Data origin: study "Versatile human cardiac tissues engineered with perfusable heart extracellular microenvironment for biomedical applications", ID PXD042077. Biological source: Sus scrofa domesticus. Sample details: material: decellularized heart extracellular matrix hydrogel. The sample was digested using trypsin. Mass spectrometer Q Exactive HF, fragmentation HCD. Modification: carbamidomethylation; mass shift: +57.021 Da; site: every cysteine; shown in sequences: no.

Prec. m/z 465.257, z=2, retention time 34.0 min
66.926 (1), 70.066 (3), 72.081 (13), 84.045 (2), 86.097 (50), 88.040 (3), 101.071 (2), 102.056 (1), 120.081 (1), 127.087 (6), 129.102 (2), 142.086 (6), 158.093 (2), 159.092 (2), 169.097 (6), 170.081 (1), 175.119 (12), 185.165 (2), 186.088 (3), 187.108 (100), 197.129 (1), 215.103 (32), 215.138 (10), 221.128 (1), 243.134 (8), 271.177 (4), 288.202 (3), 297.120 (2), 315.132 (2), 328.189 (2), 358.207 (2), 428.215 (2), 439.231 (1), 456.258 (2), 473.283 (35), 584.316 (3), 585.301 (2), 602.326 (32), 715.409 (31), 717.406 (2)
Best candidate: DVLEGQLR
Posterior probability: 0.99
PTMs: none
Calculated monoisotopic mass: 928.4978 Da
Matched intensity: 91%
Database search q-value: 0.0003
Precursor neutral mass: 928.499 Da
Order not shown by the fragments: D1-V2, G5-Q6
Annotated peaks:
  175.119 y1
  288.202 y2
  473.283 y4
  602.326 y5
  715.409 y6
  358.207 y6²⁺
  215.103 b2
  328.189 b3
  158.093 y1-NH3
  271.177 y2-NH3
  584.316 y5-H2O
  585.301 y5-NH3
  88.040 a1
  187.108 a2
  186.088 internal GQ
  215.138 internal LE-CO
  243.134 internal LE
  297.120 internal EGQ-H2O
  315.132 internal EGQ
  428.215 internal LEGQ
  72.081 imm V
  84.045 imm E-H2O
  86.097 imm L/I
  101.071 imm Q
  102.056 imm E